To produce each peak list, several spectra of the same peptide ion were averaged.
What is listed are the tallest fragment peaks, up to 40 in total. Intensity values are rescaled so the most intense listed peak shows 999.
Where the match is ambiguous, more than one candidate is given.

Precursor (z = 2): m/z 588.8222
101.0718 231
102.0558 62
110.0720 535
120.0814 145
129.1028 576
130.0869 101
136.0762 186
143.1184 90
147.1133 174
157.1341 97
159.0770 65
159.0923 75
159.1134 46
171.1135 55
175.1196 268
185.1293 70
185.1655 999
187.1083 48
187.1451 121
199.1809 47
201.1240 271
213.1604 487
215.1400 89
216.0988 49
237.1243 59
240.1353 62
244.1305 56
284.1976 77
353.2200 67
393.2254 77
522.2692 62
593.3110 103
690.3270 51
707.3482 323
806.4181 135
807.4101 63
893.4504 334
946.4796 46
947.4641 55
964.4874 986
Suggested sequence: VIASVNAEFAR (confident)
PTMs: none
Formula: C52H85N15O16
Residues whose order the peaks leave open: V1-I2, F9-A10
Fragment assignments: 175.12 is y1, 393.23 is y3, 522.27 is y4, 593.31 is y5, 707.35 is y6, 806.42 is y7, 893.45 is y8, 964.49 is y9, 213.16 is b2, 284.20 is b3, 690.33 is y6-17, 946.48 is y9-18, 947.46 is y9-17, 353.22 is b4-18, 185.17 is a2, 157.13 is int(IA-28), 159.08 is int(AS), 159.11 is int(SV-28), 185.13 is int(IA), 187.11 is int(SV), 102.06 is imm(E), 120.08 is imm(F), 807.41 is y7 iso1

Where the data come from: Species of origin: Escherichia coli. Fragmented by HCD.